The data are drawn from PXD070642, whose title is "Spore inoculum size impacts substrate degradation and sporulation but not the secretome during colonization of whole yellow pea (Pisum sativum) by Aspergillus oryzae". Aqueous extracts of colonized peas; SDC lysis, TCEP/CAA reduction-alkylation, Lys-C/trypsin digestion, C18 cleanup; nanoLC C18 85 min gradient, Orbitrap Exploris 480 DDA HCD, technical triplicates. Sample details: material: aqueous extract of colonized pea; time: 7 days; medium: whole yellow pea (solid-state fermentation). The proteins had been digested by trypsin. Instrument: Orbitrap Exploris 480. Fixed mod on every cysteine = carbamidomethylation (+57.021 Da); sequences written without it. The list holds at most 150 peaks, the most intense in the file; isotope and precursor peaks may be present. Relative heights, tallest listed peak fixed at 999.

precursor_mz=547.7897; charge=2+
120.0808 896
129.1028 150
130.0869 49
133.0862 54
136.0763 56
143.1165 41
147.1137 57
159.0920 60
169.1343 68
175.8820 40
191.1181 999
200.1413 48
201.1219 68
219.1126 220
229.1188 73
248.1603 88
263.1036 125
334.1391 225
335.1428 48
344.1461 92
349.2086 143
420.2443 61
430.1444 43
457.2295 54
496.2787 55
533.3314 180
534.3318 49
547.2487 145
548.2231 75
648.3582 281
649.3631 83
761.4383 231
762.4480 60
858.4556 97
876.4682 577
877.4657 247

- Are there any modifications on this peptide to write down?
  The answer is no.

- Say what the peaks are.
  147.1137 [y1 +K] | 248.1603 [y2 +T] | 349.2086 [y3 +T] | 420.2443 [y4 +A] | 533.3314 [y5 +L] | 648.3582 [y6 +D] | 761.4383 [y7 +L] | 876.4682 [y8 +D] | 219.1126 [b2 +AF] | 334.1391 [b3 +D] | 129.1028 [y1-H2O] | 130.0869 [y1-NH3] | 858.4556 [y8-H2O] | 191.1181 [a2] | 201.1219 [int(DL-CO)] | 229.1188 [int(DL)] | 263.1036 [int(FD)] | 344.1461 [int(DLD)] | 457.2295 [int(DLDL)] | 120.0808 [immonium F] | 335.1428 [b3 isotope] | 534.3318 [y5 isotope] | 649.3631 [y6 isotope] | 762.4480 [y7 isotope] | 877.4657 [y8 isotope]

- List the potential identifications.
  AFDLDLATTK (high, 99%)

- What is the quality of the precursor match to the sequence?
  The expected m/z is 547.7900, making the error -0.6 ppm.

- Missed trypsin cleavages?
  No, none.

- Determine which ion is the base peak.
  m/z 191.1181 is due to a2, that is, the first 2 residues (AF), charge 1+, minus CO.